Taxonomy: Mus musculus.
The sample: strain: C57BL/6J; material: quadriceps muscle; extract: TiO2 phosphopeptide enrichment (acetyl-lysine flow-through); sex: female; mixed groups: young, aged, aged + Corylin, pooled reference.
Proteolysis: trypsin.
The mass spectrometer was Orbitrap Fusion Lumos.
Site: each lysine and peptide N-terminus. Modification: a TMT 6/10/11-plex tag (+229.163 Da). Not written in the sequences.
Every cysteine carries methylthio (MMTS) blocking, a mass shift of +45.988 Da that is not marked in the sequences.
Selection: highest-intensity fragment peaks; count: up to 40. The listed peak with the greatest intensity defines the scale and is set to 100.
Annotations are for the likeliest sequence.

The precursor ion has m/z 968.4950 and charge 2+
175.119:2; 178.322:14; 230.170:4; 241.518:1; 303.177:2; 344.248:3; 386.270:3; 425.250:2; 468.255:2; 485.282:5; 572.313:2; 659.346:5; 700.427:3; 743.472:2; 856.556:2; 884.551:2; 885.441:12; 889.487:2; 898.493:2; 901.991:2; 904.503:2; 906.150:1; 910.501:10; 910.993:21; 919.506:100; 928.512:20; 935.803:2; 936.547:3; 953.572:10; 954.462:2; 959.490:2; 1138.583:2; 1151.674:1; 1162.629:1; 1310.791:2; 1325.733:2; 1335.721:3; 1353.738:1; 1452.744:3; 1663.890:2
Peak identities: 175.119 y1, 485.282 y5, 572.313 y6, 659.346 y7, 885.441 y9, 386.270 b1, 700.427 b4, 884.551 b6, 468.255 y5-NH3, 954.462 y10-H3PO4, 1138.583 y12-H3PO4, 1452.744 y15-H3PO4, 953.572 b7-H3PO4, 1353.738 b11-H3PO4, 1663.890 b15-H3PO4, 856.556 a6, 919.506 precursor-H3PO4++, 959.490 precursor-H2O++, 230.170 intact tag
ID: RVTNAIS(+79.97)PESSPGVGR
Conf.: almost certain, 99%
Mods: phosphorylation on S7
Precursor error: -1.2 ppm
Matched intensity: 62%
Bond coverage: 8 of 15
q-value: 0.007
Species: Mus musculus
Measured neutral mass: 1934.975 Da
Order not shown by the fragments: V2-N4, A5-I6, P8-E9, P12-G15